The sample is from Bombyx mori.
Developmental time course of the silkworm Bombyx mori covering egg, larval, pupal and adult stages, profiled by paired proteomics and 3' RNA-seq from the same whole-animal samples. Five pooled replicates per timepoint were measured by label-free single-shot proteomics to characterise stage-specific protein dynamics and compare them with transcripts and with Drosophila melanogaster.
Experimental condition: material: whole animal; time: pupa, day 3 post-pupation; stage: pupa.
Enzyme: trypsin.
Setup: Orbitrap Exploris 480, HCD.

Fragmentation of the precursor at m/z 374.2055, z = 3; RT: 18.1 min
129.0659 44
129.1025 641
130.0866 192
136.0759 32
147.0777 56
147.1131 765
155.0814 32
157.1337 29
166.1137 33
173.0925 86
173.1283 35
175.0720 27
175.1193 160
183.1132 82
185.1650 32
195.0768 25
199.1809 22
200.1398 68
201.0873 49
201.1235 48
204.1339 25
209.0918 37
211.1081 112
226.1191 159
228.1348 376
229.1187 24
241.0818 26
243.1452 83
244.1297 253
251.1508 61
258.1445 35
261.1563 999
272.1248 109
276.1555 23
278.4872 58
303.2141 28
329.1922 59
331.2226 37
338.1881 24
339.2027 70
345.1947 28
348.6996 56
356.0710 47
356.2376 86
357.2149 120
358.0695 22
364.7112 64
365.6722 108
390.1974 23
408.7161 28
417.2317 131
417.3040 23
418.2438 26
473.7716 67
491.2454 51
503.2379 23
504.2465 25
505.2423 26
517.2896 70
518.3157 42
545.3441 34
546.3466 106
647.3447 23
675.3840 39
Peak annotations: a2+ (147.08), y2++ (166.11), b2+ (175.07), y1+ (175.12), y6+++ (278.49), y2+ (331.22), b6++ (338.19), y8+++ (345.19), y5++ (348.70), y6-NH3++ (408.72), y6++ (417.23), y7++ (473.77), y8++ (517.29)
Rank 1: SSLHLHDRR (90%)
Chemical formula: C46H77N19O14; Monoisotopic mass: 1119.5897 Da; Precursor mass error: +4.4 ppm; Explained intensity: 12%; Bonds covered: 7 of 8; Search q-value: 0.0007; Observed mass: 1119.595 Da; Order not fixed by the main ion series: L5-H6